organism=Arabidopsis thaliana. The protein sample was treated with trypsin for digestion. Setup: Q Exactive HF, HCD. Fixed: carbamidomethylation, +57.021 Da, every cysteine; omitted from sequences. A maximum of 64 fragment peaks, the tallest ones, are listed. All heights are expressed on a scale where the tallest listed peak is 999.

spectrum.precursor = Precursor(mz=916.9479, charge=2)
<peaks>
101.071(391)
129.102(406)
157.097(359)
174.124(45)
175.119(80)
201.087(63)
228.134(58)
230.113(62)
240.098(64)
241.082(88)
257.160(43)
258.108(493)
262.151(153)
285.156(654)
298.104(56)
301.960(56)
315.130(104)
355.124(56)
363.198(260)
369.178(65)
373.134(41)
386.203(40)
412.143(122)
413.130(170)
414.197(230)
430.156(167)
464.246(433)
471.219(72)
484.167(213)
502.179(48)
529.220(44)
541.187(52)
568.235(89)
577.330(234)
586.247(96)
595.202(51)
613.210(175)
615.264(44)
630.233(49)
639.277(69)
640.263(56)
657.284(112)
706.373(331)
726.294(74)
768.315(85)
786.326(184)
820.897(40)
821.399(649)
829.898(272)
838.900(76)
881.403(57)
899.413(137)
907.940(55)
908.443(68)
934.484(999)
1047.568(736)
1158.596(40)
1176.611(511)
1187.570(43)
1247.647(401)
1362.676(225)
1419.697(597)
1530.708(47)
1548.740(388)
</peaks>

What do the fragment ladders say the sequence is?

From precursor m/z 916.9479 and charge 2+, the neutral mass comes to 1831.881 Da.

Stepping through the y ions from the C-terminus, beginning from water plus a proton (19.018):
y1 175.119: +156.101 = R
y2 262.151: +87.032 = S
y3 363.198: +101.047 = T
y4 464.246: +101.048 = T
y5 577.330: +113.084 = L/I
y6 706.373: +129.043 = E
y7 821.399: +115.026 = D
y8 934.484: +113.085 = L/I
y9 1047.568: +113.084 = L/I
y10 1176.611: +129.043 = E
y11 1247.647: +71.036 = A
y12 1362.676: +115.029 = D
y13 1419.697: +57.021 = G
y14 1548.740: +129.043 = E
Subtract the last y ion from the whole peptide (MH+): 284.15 = a gap consistent with Q + R

From a start of one proton (1.007), the b ions read from the N-terminal end:
b? 157.097: +156.090 = a gap consistent with R, or G + V
b? 285.156: +128.059 = Q
b? 414.197: +129.041 = E
b? 471.219: +57.022 = G
b? 586.247: +115.028 = D
b? 657.284: +71.037 = A
b? 786.326: +129.042 = E
b? 899.413: +113.087 = L/I

These steps get as far as [156.090]QEGDAELLDELTTSR, leaving the gaps open. L is written for L/I.

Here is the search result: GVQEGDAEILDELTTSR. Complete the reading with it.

- GV: calculated 156.090, observed 156.090
Total: 1831.880 Da calculated, 1831.881 Da from the precursor.

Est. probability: 0.99
Peak assignments: y8 = 934.484; y9 = 1047.568; b3 = 285.156; y7 = 821.399; y13 = 1419.697; y10 = 1176.611; internal QE = 258.108; y4 = 464.246; a2 = 129.102; y11 = 1247.647; Imm-Q = 101.071; y14 = 1548.740; b2 = 157.097; y6 = 706.373; y15-H2O²⁺ = 829.898; y3 = 363.198; y5 = 577.330; b4 = 414.197; y12 = 1362.676; b8 = 786.326; internal QEGD = 430.156; y2 = 262.151; b9 = 899.413; b7 = 657.284; internal QEG = 315.130; b6 = 586.247; b6-H2O = 568.235; b8-H2O = 768.315; y1 = 175.119; y15²⁺ = 838.900; b5 = 471.219; b7-H2O = 639.277; precursor-H2O²⁺ isotope = 908.443; internal QE-H2O = 240.098; internal AE = 201.087; internal QE-CO = 230.113; internal VQ = 228.134; b9-H2O = 881.403; b7-NH3 = 640.263; precursor-H2O²⁺ = 907.940; a3 = 257.160; internal EGDA = 373.134; y10-H2O = 1158.596; a4 = 386.203